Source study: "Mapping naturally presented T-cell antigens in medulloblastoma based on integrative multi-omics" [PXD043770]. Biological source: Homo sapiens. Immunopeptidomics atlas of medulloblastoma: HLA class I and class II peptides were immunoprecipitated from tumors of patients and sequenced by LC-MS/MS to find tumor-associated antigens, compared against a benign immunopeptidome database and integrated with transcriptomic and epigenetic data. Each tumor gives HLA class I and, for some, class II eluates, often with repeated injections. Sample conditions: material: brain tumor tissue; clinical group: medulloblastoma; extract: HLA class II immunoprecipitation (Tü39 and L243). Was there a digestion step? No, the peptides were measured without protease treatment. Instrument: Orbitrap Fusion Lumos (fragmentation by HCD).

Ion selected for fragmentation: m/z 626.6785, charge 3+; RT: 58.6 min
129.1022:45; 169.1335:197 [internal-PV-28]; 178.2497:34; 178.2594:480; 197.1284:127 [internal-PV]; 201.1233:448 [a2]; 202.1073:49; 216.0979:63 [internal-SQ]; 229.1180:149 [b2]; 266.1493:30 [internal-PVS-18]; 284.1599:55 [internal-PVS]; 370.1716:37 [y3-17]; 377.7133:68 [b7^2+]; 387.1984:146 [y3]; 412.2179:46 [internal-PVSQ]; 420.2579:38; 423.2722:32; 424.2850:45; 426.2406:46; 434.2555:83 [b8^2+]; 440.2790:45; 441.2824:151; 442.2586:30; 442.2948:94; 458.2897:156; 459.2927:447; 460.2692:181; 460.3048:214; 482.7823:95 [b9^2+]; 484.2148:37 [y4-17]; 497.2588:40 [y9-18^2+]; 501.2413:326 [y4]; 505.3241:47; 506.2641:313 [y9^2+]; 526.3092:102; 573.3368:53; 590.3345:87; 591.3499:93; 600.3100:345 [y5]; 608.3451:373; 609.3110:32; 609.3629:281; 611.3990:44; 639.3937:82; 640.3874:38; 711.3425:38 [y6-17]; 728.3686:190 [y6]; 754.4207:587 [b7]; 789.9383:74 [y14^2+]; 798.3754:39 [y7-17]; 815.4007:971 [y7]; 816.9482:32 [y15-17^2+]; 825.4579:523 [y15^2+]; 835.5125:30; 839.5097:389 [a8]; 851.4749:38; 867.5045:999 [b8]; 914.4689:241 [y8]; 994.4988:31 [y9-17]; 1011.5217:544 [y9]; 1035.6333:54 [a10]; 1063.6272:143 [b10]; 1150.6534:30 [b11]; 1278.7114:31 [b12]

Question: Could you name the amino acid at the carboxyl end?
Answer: The residue is aspartate (D).

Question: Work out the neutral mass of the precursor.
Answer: Take the m/z, subtract 1.00728, multiply what remains by 3, and you get 1877.014 Da.

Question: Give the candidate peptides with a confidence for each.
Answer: DIAARLNIPVSQVNPRD, 0.99

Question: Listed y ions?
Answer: y3, y4, y5, y6, y7, y8, y9, y14 and y15.

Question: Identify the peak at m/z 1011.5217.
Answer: Identity of m/z 1011.5217: y9 - the last 9 residues (PVSQVNPRD), charge 1+.

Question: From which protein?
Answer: Sodium/potassium-transporting ATPase subunit alpha-1 (ATP1A1, P05023), residues 643 to 659 (not unique: other genes encoding it, 1).